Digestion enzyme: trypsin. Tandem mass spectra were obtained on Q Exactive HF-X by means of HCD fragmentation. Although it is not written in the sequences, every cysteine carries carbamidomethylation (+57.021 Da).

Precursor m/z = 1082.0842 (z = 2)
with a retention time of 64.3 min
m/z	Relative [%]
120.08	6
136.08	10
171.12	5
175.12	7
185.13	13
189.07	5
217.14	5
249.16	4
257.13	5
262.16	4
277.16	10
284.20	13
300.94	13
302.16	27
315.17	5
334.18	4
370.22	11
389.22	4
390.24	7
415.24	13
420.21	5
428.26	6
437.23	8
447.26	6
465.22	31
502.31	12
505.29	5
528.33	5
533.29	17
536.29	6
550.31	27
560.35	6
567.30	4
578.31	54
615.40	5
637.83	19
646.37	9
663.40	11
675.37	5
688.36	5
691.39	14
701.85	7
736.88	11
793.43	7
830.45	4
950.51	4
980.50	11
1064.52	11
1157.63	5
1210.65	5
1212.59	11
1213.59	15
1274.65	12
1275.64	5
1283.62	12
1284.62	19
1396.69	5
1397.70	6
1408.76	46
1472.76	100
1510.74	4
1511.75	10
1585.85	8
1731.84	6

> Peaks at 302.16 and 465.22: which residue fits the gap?
The gap equals 163.06 and corresponds to tyrosine (Y), which has a residue mass of 163.06.

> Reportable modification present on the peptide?
Yes; oxidation on M16.

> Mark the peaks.
175.12 [y1] | 536.29 [y4] | 1064.52 [y9] | 1274.65 [y11] | 637.83 [y11 2+] | 688.36 [y12 2+] | 1472.76 [y13] | 736.88 [y13 2+] | 1585.85 [y14] | 793.43 [y14 2+] | 189.07 [b2] | 302.16 [b3] | 465.22 [b4] | 578.31 [b5] | 691.39 [b6] | 1210.65 [y11-CH4SO] | 1408.76 [y13-CH4SO] | 437.23 [a4] | 550.31 [a5] | 171.12 [internal-IG] | 249.16 [internal-LY-CO] | 277.16 [internal-LY] | 390.24 [internal-LYL] | 136.08 [imm. Y]

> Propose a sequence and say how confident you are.
GMLYLIPTPIGNLEDM(ox)TIR [highly likely]

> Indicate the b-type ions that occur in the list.
b2, b3, b4, b5 and b6.